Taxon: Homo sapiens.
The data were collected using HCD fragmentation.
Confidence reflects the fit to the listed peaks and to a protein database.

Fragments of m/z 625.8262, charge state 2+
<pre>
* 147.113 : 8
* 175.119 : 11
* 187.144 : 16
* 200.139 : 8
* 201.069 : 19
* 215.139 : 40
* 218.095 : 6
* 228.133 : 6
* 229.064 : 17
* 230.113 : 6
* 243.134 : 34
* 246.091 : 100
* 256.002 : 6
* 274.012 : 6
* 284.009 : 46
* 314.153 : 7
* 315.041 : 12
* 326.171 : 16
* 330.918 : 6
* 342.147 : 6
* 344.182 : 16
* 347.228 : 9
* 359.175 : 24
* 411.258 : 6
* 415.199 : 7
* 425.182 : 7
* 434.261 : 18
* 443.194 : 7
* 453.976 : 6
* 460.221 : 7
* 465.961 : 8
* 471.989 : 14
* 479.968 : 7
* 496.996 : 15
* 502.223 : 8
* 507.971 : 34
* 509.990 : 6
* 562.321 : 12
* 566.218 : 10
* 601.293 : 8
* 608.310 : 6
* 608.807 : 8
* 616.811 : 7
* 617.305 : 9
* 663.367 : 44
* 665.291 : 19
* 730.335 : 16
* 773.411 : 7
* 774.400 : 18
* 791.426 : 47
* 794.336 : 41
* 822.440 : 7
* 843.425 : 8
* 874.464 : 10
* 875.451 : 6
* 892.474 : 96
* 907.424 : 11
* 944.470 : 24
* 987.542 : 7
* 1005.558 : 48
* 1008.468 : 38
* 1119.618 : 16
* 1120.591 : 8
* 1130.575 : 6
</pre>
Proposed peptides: {"MNLTQTQSSLK": 0.99}
Elemental formula: C51H91N15O19S
Calculated mass: 1249.6336 Da
Share of listed intensity explained: 52%
Cleavages seen: 8 of 10
Fragment ions: 246.091 -> b2, 892.474 -> y8, 1005.558 -> y9, 791.426 -> y7, 663.367 -> y6, 215.139 -> internal-LT, 359.175 -> b3, 434.261 -> y4, 774.400 -> y7-NH3, 229.064 -> b2-NH3, 187.144 -> internal-LT-CO, 562.321 -> y5, 874.464 -> y8-H2O, 347.228 -> y3, 617.305 -> precursor-NH3++, 200.139 -> internal-NL-CO, 147.113 -> y1, 773.411 -> y7-H2O, 443.194 -> b4-NH3, 460.221 -> b4, 987.542 -> y9-H2O, 218.095 -> a2, 230.113 -> internal-TQ, 228.133 -> internal-NL, 342.147 -> b3-NH3, 875.451 -> y8-NH3